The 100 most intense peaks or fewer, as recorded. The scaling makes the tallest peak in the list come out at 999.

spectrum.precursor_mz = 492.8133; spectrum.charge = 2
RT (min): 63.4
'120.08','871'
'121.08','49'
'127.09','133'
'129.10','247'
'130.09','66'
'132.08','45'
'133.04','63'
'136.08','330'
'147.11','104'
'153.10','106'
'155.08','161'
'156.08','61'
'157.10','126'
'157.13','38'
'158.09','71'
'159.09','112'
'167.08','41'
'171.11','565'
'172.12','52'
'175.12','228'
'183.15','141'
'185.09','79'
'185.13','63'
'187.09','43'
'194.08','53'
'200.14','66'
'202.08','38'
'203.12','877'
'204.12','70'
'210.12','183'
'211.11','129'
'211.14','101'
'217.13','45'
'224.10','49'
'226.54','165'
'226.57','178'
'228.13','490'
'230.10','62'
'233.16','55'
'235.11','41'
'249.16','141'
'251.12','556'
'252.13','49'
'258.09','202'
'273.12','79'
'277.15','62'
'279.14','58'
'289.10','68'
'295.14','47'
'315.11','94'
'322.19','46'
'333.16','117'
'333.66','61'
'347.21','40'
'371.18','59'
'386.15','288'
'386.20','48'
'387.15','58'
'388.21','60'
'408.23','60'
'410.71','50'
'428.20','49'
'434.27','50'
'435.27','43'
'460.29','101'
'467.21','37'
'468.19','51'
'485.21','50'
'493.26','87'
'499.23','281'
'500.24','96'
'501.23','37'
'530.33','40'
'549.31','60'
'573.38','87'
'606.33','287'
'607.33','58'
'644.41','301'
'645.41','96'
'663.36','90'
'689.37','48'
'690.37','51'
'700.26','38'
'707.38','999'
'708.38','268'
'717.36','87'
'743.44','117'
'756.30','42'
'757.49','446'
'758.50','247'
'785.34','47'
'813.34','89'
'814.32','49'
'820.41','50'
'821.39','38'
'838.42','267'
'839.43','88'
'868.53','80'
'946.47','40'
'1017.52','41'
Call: VQIALLTAR - very strong
Monoisotopic mass: 983.6128 Da | Error: -0.7 ppm | Intensity explained: 19% | Bonds covered: 6 of 8 | Protein's organism: Fervidobacterium pennivorans | Observed mass: 983.612 Da | Cleavage: one end was not made by the enzyme
Identified fragments: {"158.09": "y1-NH3", "175.12": "y1", "200.14": "a2", "210.12": "b2-H2O", "211.11": "b2-NH3", "228.13": "b2", "347.21": "y3", "434.27": "y8-H2O 2+", "460.29": "y4", "573.38": "y5", "644.41": "y6", "645.41": "y6 isotope", "757.49": "y7", "758.50": "y7 isotope", "868.53": "y8-NH3"}

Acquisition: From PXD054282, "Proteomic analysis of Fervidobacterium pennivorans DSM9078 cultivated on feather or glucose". The sample was taken from Fervidobacterium pennivorans DSM 9078. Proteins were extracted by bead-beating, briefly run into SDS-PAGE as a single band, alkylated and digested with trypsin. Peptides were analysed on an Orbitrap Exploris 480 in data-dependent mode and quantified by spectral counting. Conditions of this sample: strain: DSM 9078; genome: CP003260. Proteins were digested with trypsin. The spectra were recorded on Orbitrap Exploris 480.